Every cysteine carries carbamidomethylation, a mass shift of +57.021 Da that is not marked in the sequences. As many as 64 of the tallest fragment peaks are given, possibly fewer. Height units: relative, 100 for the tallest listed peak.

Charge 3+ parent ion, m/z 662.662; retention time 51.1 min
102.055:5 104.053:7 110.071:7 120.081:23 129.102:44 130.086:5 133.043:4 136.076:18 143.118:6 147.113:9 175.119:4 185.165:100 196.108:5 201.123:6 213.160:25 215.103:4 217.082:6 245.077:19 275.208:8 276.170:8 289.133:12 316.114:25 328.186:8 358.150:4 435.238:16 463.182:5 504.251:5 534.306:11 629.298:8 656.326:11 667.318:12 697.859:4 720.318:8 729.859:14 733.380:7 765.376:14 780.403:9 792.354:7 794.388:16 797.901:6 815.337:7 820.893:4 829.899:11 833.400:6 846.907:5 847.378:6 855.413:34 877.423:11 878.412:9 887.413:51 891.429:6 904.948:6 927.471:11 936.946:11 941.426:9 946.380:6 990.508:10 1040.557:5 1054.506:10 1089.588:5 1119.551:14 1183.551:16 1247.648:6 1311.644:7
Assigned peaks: 102.055 immonium E; 104.053 immonium M; 120.081 immonium F; 129.102 y1-H2O; 130.086 y1-NH3; 133.043 immonium C(cam); 147.113 y1; 185.165 a2; 213.160 b2; 215.103 int(VD); 217.082 int(DE-CO); 245.077 int(DE); 275.208 y2; 276.170 int(FK); 289.133 int(CK); 316.114 int(DEA); 328.186 b3; 435.238 y3; 463.182 int(DEAF); 534.306 y4; 656.326 y10^2; 697.859 y11-CH4SO^2; 729.859 y11^2; 733.380 y12-CH4SO^2; 765.376 y12^2; 794.388 y6; 797.901 y13-CH4SO^2; 820.893 y13-H2O^2; 829.899 y13^2; 847.378 b14-H2O^2; 855.413 y14-CH4SO^2; 877.423 y7-CH4SO; 878.412 y14-H2O^2; 887.413 y14^2; 904.948 y15-CH4SO^2; 936.946 y15^2; 941.426 y7; 990.508 y8-CH4SO; 1054.506 y8; 1119.551 y9-CH4SO; 1183.551 y9; 1247.648 y10-CH4SO; 1311.644 y10
Peptide: LVDEAFKELM(+15.99)MEVCKK, 95%
Modifications: oxidation on M10
Bonds covered: 14 of 15
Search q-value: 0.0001

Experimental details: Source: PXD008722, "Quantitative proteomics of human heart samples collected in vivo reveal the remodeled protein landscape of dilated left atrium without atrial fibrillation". The sample comes from Homo sapiens. Conditions of this sample: material: right atrium biopsy; clinical group: mitral valve regurgitation; fraction: 3. Protease: trypsin. Acquisition details: instrument Q Exactive, fragmentation HCD.